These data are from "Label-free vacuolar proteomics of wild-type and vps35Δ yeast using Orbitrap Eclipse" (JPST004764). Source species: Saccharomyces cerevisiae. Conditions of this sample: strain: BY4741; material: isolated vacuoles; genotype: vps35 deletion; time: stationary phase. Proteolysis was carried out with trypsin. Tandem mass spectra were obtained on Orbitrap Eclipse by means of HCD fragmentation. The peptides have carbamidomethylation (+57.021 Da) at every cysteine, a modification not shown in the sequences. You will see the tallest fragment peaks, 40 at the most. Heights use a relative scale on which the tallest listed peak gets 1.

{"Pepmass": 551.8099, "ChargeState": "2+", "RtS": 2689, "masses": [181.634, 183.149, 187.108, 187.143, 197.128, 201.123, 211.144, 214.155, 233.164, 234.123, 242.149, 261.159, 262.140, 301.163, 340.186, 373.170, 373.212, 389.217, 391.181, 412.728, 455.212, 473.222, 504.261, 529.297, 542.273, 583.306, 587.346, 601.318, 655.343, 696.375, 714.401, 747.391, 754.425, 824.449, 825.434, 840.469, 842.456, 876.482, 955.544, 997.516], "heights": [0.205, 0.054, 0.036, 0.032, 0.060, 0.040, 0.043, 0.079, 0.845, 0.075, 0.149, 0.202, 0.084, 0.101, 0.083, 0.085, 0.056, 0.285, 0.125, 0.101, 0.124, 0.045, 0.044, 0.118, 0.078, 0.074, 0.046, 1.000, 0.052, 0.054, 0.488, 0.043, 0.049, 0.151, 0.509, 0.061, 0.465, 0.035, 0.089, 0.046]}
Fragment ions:
183.15	internal-LP-CO
211.14	internal-LP
214.16	internal-LQ-CO
233.16	a2+
242.15	internal-LQ
261.16	b2+
262.14	y2+
301.16	y5++
340.19	internal-PIE
373.17	y3-H2O+
389.22	b3+
391.18	y3+
412.73	y7-H2O++
455.21	internal-PIED
504.26	y4+
583.31	y5-H2O+
601.32	y5+
714.40	y6+
824.45	b7-NH3+
825.43	y7-NH3+
842.46	y7+
955.54	y8+
Shortlist:
#1 FLQLPIEDK (0.99)
Modifications: none
Monoisotopic mass: 1101.6070 Da
Backbone bonds with an ion: 7 of 8
Protein match: SWI/SNF complex subunit SWI3 (SWI3, P32591)
Residues: 565-573
Residues whose order the peaks leave open: D8-K9